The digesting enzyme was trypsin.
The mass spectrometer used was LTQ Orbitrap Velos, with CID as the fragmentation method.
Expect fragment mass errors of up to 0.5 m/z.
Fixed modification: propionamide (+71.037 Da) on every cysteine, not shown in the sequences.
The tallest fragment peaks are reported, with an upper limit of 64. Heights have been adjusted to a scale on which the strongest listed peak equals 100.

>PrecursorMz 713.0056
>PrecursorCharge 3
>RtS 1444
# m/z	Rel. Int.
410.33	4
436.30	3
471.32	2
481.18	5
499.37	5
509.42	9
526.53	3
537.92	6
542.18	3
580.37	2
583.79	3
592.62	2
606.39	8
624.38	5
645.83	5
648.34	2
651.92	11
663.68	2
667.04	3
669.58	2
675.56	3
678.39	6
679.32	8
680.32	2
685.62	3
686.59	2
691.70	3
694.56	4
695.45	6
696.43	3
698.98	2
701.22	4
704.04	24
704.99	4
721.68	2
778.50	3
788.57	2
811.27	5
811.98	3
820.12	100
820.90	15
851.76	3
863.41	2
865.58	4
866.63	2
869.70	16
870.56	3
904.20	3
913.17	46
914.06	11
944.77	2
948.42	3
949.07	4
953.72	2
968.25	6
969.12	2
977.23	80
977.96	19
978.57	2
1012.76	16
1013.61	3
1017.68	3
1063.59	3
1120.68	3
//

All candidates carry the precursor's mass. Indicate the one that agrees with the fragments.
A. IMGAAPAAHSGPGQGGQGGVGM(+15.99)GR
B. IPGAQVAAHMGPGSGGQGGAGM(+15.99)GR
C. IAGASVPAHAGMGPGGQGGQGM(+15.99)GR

Answer: C (IAGASVPAHAGMGPGGQGGQGM(+15.99)GR). Matching the b and y ions to the spectrum gives 8 for A, 6 for B and 18 for C.

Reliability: firm
Matched peaks:
- y4, 436.30
- y7 +GGQ, 678.39
- y9 +GQ, 863.41
- y11^2+ +PG, 509.42
- y12^2+ +G, 537.92
- y18^2+, 820.12
- y19^2+ +V, 869.70
- y20^2+ +S, 913.17
- y21^2+ +A, 948.42
- y22^2+ +G, 977.23
- y22^3+, 651.92
- y23^2+ +A, 1012.76
- b6, 499.37
- b12, 1063.59
- b13 +G, 1120.68